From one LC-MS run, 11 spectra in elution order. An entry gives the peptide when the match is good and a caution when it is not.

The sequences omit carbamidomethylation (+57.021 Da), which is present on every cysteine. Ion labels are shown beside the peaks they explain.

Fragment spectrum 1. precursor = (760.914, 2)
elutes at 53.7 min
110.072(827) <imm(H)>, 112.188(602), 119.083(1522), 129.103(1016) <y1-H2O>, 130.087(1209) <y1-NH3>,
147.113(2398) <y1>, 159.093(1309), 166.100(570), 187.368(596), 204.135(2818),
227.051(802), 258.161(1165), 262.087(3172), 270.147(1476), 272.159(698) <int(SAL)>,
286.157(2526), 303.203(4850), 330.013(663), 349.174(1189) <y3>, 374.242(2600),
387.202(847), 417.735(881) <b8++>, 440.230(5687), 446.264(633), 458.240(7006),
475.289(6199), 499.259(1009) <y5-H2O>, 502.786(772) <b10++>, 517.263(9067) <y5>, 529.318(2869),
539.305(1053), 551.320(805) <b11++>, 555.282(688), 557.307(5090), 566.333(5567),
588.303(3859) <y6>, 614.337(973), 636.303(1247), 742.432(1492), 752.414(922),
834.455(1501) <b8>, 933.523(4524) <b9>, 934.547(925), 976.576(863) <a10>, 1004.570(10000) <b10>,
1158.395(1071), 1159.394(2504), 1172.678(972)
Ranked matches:
1) [+42.0106]-AVHRGSALVAPASDK, 0.90
Order not shown by the fragments: A1-L8, S13-D14

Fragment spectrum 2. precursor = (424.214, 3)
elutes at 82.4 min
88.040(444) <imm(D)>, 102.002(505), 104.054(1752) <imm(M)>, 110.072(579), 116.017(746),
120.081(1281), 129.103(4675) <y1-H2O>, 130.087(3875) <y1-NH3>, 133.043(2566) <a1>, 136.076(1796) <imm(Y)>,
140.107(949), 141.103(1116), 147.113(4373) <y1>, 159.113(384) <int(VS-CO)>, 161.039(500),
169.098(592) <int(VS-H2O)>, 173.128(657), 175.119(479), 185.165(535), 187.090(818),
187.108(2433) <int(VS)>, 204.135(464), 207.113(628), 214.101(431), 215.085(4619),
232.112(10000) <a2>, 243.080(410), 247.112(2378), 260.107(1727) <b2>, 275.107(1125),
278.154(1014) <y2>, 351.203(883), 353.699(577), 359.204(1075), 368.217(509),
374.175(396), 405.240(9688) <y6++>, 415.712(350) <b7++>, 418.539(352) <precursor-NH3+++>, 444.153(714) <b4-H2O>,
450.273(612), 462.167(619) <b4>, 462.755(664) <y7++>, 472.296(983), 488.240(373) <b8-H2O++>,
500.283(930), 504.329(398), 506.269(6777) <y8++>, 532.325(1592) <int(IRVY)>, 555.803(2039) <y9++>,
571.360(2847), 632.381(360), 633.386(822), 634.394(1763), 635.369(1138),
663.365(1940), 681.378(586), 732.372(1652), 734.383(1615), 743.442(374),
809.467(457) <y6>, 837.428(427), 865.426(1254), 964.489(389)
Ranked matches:
1) CVSDIRVYMK, 0.99
Order not shown by the fragments: I5-V7

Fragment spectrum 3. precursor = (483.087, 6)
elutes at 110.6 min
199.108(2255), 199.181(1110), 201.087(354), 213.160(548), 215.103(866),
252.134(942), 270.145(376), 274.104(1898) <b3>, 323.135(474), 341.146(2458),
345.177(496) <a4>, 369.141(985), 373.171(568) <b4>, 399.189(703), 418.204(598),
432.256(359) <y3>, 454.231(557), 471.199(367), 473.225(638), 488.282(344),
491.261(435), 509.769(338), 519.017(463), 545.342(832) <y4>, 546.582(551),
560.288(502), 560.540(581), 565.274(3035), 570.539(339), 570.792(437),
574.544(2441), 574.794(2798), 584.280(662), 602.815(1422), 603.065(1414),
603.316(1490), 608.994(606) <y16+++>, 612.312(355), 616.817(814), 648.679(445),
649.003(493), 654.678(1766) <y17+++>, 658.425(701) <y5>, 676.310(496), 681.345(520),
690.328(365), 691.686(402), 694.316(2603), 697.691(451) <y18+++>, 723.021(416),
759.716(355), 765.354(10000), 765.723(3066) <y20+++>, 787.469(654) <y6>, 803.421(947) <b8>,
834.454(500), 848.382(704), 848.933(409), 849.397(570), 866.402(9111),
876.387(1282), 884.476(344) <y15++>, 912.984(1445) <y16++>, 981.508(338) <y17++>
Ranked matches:
1) SADVIIGFEHGTAVERGTHEELLERK, 0.90
Order not shown by the fragments: S1-D3, G7-F8, T12-E20, E24-K26

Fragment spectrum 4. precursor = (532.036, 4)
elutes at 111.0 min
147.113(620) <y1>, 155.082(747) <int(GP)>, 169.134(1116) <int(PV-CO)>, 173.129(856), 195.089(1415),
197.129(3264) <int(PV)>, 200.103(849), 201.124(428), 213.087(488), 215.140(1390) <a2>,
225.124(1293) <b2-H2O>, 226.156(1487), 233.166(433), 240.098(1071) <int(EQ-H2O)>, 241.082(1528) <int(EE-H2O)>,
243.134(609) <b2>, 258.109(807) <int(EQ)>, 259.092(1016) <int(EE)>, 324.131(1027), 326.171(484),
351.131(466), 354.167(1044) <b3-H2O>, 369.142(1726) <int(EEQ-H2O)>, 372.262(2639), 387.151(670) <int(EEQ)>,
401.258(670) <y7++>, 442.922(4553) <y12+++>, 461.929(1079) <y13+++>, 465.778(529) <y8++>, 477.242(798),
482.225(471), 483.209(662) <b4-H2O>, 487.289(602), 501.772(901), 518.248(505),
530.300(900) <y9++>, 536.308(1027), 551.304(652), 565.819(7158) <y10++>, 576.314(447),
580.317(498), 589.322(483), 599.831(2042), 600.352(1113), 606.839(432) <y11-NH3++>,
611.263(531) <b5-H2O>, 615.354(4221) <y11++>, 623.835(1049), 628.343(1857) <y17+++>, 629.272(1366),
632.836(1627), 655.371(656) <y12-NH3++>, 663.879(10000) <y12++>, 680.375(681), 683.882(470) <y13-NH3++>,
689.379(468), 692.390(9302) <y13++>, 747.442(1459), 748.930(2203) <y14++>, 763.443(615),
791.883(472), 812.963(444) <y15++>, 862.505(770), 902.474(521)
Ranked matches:
1) ELEEQLGPVAEETRARLGK, 0.99
Order not shown by the fragments: E1-L2, T13-G18
Likely interfering peptide: GHEVTVLRPSTSIFLDPKK, charge 4, m/z 531.80; its peaks: b2 (195.09) | b3 (324.13) | y3 (372.26) | y4 (487.29) | y6 (747.44)

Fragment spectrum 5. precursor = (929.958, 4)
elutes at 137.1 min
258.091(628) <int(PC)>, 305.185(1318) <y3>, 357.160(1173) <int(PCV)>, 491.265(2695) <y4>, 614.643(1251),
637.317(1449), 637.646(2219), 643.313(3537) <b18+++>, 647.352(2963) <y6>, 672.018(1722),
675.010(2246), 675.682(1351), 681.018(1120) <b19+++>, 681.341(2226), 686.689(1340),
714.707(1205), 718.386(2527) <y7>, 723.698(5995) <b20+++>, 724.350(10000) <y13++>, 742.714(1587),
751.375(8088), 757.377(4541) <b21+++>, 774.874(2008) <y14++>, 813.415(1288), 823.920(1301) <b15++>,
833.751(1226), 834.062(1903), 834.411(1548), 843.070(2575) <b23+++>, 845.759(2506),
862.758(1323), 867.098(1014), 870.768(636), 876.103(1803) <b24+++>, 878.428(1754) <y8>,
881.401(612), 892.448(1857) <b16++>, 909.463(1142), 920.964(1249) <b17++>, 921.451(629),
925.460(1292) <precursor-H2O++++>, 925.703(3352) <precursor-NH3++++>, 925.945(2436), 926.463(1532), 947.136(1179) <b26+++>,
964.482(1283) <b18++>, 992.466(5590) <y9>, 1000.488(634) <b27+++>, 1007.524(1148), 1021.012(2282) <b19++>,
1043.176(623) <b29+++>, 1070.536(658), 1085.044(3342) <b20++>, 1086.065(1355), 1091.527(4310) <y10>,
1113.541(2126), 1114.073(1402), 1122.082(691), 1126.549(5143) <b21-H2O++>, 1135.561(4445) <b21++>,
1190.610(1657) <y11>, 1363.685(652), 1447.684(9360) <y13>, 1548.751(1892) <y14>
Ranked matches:
1) TDDFGVRRVAAVETEHGSIQTPCVVNCAGVWASK, 0.90
Order not shown by the fragments: T1-E15, P22-C23, A32-K34

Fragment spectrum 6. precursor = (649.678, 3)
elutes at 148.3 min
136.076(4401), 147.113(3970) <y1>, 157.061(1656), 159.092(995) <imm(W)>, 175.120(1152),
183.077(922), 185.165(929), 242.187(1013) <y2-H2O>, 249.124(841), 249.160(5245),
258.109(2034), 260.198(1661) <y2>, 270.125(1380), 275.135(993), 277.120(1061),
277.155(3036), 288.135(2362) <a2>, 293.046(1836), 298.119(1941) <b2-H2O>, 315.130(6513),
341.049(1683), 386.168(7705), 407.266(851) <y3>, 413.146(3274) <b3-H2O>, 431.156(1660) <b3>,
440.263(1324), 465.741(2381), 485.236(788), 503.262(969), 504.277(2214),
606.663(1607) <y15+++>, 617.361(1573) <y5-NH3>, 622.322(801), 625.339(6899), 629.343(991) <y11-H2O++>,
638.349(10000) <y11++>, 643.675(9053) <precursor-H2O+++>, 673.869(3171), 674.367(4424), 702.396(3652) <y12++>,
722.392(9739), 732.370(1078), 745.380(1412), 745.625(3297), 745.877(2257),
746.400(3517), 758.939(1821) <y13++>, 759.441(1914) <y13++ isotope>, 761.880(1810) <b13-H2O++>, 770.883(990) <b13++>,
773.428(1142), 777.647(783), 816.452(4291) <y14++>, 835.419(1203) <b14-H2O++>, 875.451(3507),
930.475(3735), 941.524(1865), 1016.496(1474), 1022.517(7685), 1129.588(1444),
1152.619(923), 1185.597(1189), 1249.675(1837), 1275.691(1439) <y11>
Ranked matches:
1) EWDLKPMADRAQVFLK, 0.90
Order not shown by the fragments: P6-V13

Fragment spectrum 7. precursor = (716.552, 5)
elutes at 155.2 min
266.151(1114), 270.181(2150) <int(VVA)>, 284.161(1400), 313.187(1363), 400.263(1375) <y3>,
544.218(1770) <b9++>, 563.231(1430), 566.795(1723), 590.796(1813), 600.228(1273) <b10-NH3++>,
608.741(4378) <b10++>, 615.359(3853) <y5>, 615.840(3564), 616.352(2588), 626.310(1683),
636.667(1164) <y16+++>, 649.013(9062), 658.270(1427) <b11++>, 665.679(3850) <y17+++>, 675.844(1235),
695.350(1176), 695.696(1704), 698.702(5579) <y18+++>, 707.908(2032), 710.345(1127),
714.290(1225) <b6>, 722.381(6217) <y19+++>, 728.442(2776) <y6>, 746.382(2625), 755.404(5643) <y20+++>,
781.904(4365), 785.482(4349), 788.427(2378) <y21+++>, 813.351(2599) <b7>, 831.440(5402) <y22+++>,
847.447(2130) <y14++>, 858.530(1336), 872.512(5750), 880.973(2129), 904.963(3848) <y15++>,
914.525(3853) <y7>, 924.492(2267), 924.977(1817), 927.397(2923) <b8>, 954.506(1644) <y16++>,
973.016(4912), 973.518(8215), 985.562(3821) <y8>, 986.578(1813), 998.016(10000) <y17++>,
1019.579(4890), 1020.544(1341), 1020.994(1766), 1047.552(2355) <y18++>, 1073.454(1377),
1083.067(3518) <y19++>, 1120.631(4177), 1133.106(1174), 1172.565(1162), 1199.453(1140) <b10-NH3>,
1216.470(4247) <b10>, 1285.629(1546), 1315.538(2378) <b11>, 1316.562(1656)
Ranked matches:
1) ANEFHDVNCEVVAVSVDSHFSHLAWINTPRK, 0.99
Order not shown by the fragments: A1-D6, S18-L23, N27-T28, P29-K31

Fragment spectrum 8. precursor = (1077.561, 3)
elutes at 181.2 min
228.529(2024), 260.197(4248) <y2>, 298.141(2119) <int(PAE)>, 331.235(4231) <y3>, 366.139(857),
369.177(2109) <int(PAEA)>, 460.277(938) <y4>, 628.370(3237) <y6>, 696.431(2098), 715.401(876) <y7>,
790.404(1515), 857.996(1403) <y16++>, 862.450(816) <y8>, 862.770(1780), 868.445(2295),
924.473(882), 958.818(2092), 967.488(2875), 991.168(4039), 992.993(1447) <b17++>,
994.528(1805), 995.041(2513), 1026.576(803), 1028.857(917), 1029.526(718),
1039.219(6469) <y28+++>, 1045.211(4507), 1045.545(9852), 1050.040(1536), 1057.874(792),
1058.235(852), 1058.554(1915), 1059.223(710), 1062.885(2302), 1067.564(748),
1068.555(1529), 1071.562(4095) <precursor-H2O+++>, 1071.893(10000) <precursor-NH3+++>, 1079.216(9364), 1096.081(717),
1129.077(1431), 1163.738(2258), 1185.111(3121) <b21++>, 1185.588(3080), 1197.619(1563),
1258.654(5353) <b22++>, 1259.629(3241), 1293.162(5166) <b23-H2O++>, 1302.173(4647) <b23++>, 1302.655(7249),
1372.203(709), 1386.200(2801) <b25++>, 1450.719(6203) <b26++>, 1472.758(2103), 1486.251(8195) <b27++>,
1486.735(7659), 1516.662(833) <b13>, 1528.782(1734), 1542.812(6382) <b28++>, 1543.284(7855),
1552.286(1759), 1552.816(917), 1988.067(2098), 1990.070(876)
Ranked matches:
1) DMYVNTIGHREAERALQLGTLFSPAEALK, 0.90
Order not shown by the fragments: M2-E13, R14-Q17, L18-L21, P24-A25

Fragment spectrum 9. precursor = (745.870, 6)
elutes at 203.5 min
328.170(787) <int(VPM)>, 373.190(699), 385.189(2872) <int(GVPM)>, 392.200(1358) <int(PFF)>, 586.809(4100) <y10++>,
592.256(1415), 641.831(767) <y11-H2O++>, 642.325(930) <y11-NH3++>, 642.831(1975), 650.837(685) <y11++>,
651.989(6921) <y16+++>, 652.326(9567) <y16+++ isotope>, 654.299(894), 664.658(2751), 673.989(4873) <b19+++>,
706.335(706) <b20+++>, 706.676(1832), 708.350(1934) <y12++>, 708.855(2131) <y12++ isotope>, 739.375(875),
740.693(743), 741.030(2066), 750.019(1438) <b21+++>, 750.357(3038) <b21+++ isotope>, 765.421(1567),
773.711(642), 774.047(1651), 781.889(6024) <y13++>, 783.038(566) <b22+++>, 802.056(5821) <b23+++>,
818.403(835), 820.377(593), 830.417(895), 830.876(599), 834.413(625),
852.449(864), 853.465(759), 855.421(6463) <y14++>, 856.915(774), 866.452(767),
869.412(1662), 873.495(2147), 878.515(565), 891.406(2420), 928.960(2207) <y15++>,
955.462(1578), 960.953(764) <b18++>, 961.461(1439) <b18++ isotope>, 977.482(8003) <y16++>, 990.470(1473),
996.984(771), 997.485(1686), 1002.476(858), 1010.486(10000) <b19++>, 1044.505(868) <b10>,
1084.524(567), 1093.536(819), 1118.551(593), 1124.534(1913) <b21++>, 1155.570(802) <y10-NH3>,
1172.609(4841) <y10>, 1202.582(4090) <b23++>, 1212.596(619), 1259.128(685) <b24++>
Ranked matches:
1) LFVTHGGMNSVM[+15.9949]EAVHHGVPMVGIPFFFDQPENMVRVEAK, 0.60
2) LFVTHGGM[+15.9949]NSVMEAVHHGVPMVGIPFFFDQPENMVRVEAK, 0.25
3) another sequence or form, 0.15
Same sequence; the site is what is uncertain.

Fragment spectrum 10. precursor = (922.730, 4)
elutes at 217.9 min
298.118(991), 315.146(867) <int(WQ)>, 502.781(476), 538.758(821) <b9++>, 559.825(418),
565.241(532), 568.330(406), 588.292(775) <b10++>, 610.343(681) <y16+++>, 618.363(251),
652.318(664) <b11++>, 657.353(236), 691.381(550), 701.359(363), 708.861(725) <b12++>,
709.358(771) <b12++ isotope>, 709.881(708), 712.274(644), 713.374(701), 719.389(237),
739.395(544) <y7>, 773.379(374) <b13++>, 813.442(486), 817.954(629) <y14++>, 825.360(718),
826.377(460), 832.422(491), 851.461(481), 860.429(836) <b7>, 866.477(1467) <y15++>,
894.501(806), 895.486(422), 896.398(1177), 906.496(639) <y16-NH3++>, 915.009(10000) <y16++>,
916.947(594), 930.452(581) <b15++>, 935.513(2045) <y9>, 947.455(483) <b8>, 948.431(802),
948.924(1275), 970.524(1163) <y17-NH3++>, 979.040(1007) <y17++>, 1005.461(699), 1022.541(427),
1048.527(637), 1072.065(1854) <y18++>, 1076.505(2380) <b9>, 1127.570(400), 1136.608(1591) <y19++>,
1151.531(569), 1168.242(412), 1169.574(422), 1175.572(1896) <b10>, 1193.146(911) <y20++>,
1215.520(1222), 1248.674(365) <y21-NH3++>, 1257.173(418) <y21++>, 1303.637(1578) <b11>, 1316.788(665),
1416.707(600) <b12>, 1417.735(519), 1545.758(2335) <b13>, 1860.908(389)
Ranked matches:
1) DIERAQFSEVQLEWQPPPFRWLPVGPHIMGK, 0.90
Order not shown by the fragments: D1-F7, P18-L22, P23-V24, G25-K31

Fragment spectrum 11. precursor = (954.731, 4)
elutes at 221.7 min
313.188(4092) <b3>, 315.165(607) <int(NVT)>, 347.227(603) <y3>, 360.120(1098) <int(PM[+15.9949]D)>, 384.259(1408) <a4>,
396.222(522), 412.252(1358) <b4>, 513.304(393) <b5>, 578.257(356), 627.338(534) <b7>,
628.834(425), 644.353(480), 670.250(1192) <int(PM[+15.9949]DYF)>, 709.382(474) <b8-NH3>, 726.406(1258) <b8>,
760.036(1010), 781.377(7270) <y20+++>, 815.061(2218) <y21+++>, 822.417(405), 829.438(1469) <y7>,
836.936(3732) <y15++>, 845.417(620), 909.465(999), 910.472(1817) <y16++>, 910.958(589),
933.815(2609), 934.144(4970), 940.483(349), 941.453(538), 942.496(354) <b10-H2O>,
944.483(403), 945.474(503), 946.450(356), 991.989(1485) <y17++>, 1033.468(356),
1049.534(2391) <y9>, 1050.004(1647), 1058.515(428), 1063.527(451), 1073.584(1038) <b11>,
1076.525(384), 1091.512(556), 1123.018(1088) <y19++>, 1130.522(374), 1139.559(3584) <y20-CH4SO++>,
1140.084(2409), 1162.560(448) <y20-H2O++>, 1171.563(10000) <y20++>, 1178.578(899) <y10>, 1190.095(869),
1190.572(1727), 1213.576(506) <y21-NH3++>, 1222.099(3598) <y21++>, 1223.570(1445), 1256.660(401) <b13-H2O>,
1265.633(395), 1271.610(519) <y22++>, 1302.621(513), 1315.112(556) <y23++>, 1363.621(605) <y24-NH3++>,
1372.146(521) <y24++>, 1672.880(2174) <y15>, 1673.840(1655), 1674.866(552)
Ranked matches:
1) VVNVTGGVSFLNSVTPM[+15.9949]DYFPGLNLEGYPNRDSIK, 0.99
Order not shown by the fragments: V1-N3, S9-L11, M17-D18, P21-L25, G27-Y28, P29-D32, S33-K35

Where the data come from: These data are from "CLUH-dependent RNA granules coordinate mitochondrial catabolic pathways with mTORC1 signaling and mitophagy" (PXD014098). Sample source (organism): Mus musculus. The study asks how the mRNA-binding protein CLUH organises mitochondrial metabolism in liver cells in response to nutrients. Label-free proteomics compared primary hepatocytes from liver-specific Cluh knockout mice and wild-type littermates, under basal glucose-rich medium and after 2 h of HBSS starvation. Recorded for this sample: material: primary hepatocytes; genotype: liver-specific Cluh knockout. Digest: trypsin. Tandem mass spectra were obtained on Q Exactive by means of HCD fragmentation.